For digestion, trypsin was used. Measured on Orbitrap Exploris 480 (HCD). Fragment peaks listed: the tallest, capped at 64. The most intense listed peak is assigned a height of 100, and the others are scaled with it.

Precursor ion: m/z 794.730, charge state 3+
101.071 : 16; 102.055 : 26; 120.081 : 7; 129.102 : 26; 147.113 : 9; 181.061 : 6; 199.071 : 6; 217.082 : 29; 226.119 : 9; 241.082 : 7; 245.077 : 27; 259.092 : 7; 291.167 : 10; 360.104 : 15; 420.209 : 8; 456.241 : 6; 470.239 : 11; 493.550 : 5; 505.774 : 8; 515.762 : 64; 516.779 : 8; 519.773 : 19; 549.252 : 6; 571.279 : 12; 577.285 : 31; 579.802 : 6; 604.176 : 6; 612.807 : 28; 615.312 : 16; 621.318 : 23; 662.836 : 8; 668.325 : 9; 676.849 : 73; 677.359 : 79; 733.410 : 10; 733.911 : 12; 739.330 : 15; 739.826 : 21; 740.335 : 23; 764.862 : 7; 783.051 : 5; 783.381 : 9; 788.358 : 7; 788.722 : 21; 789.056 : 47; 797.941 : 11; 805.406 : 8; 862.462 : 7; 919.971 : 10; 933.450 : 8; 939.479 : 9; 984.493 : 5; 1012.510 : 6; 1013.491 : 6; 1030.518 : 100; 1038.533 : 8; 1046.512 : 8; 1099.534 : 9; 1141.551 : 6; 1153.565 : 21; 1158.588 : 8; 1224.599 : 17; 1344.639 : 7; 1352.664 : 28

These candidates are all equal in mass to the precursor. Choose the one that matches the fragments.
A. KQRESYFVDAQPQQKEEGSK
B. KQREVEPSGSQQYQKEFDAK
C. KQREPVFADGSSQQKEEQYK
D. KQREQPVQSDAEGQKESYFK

Pick A, KQRESYFVDAQPQQKEEGSK.

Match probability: 99%
Annotated peaks: 101.071 -> immonium Q | 102.055 -> immonium E | 120.081 -> b2-H2O++ | 129.102 -> y1-H2O+ | 147.113 -> y1+ | 199.071 -> ES-H2O internal | 217.082 -> ES internal | 226.119 -> QP internal | 241.082 -> EE-H2O internal | 259.092 -> EE internal | 291.167 -> y3+ | 420.209 -> y4+ | 470.239 -> b7++ | 515.762 -> y9++ | 519.773 -> b8++ | 549.252 -> y5+ | 571.279 -> y10-NH3++ | 577.285 -> b9++ | 612.807 -> b10++ | 615.312 -> y11++ | 668.325 -> b11-NH3++ | 788.722 -> p-H2O+++ | 789.056 -> p-NH3+++ | 805.406 -> y7+ | 1012.510 -> y9-H2O+ | 1013.491 -> y9-NH3+ | 1030.518 -> y9+ | 1038.533 -> b8+ | 1046.512 -> b17++ | 1141.551 -> y10-NH3+ | 1153.565 -> b9+ | 1224.599 -> b10+ | 1344.639 -> y12+ | 1352.664 -> b11+